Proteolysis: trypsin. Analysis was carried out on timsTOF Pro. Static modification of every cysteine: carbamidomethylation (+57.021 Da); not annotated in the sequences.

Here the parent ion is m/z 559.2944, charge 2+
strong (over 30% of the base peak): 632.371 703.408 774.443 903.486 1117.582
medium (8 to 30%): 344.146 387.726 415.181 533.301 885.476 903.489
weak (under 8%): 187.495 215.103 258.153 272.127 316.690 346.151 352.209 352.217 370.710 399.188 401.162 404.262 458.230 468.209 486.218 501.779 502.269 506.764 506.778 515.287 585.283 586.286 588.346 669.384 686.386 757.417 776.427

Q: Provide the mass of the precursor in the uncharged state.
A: M = (m/z − 1.00728) × 2 = 1116.574 Da.

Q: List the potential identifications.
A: DVEAAVETKR (99%)

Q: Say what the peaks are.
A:
m/z 1117.582: parent
m/z 703.408: y6
m/z 774.443: y7
m/z 632.371: y5
m/z 533.301: y4
m/z 903.489: y8
m/z 344.146: b3
m/z 885.476: y8-H2O
m/z 415.181: b4
m/z 387.726: y7 2+
m/z 486.218: b5
m/z 404.262: y3
m/z 686.386: y6-NH3
m/z 501.779: y9 2+
m/z 215.103: b2
m/z 352.209: y6 2+
m/z 515.287: y4-H2O
m/z 757.417: y7-NH3
m/z 585.283: b6
m/z 316.690: y5 2+
m/z 468.209: b5-H2O

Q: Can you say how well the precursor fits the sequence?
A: m/z calculated: 559.2960. Resulting error: -2.9 ppm.

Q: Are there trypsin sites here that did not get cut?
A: 1 in total, after K9.